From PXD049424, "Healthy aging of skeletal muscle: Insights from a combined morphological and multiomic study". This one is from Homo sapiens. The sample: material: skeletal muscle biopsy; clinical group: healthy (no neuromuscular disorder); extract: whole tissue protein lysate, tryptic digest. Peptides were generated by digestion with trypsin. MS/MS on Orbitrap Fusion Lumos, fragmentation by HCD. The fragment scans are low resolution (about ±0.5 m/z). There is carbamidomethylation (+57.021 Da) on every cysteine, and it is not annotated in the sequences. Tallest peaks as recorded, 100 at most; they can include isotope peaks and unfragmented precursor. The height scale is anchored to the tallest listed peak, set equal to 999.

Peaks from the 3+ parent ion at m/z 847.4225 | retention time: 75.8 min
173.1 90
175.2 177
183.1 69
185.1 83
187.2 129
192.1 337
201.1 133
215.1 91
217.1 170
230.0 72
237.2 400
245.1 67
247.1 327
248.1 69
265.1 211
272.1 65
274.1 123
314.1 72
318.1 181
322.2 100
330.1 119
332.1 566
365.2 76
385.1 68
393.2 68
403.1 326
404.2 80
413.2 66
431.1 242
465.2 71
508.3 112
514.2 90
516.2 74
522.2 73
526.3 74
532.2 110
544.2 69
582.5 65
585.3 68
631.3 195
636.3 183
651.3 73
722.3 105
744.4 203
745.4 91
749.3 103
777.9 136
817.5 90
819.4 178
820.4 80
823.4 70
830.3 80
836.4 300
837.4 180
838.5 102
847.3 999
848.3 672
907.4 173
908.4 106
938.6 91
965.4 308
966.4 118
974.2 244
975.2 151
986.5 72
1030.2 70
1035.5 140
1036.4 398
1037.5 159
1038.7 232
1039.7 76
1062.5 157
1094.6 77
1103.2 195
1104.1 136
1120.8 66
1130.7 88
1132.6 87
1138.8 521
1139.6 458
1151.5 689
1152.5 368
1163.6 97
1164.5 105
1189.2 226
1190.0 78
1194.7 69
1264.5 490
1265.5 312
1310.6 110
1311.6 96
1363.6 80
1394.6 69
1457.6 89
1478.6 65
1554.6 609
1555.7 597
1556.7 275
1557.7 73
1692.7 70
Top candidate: YTAEEALAHPFFQQYLVEEVR (0.99)
Modified residues: none | Theoretical neutral mass: 2539.2383 Da | Bond coverage: 18 of 20 | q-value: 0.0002 | Source protein: Phosphorylase b kinase gamma catalytic chain, skeletal muscle/heart isoform (PHKG1, Q16816) | Location: 277-297 | Taxon: Homo sapiens | Precursor neutral mass: 2539.246 Da | Residues the ladder does not order: L7-H9
Ions assigned:
y1 175.2
y2 274.1
y3 403.1
y4 532.2
y5 631.3
y6 744.4
y7 907.4
y8 1035.5
y9 1163.6
y10 1310.6
y11 1457.6
y12 1554.6
y12++ 777.9
y15++ 938.6
y16++ 974.2
y17++ 1038.7
y18++ 1103.2
y19++ 1138.8
y20++ 1189.2
b2 265.1
b4 465.2
b9 986.5
b14++ 817.5
y3-H2O 385.1
y4-H2O 514.2
b2-H2O 247.1
b3-H2O 318.1
a2 237.2
y3 isotope 404.2
y6 isotope 745.4
y7 isotope 908.4
y10 isotope 1311.6
y12 isotope 1555.7